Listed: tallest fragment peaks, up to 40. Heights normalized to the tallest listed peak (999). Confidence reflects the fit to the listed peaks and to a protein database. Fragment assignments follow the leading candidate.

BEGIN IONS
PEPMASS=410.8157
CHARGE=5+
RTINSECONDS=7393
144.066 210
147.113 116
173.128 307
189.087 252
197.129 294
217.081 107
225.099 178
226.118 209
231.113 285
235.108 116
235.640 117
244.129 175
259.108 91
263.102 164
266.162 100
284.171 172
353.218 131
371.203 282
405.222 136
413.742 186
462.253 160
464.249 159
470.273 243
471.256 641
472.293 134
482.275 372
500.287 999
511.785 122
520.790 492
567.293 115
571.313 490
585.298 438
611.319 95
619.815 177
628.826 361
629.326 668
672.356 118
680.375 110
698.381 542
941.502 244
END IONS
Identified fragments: y1 147.113; y2 284.171; y3 371.203; y4 470.273; y4(2+) 235.640; y5 585.298; y6 698.381; y7(2+) 413.742; y8 941.502; y8(2+) 471.256; y9(2+) 520.790; y10(2+) 571.313; y11(2+) 628.826; y2-H2O 266.162; y5-H2O 567.293; y6-H2O 680.375; y8-H2O(2+) 462.253; y9-H2O(2+) 511.785; y11-H2O(2+) 619.815; b3-H2O 353.218; b4-H2O 500.287; b5-H2O 629.326; int. DT-CO 189.087; int. DT 217.081; int. SH 225.099; int. FD-CO 235.108; int. DK 244.129; int. FD 263.102
Potential peptides:
1. EIKFEFDTVDKLDVSHK: 0.99
Mods: none
Elemental formula: C93H144N22O30
Monoisotopic mass: 2049.0419 Da
Matched intensity: 77%
Bond coverage: 11 of 16
Observed mass: 2049.042 Da
Order not shown by the fragments: E1-F6

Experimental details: Conditions of this sample: organism: Loripes orbiculatus with symbionts (Candidatus Thiodiazotropha taylori, Shewanella sp.); material: gill tissue; setting: intertidal seagrass sediment. Protein cleavage by trypsin. Spectra were acquired by HCD fragmentation; the instrument was Q Exactive HF.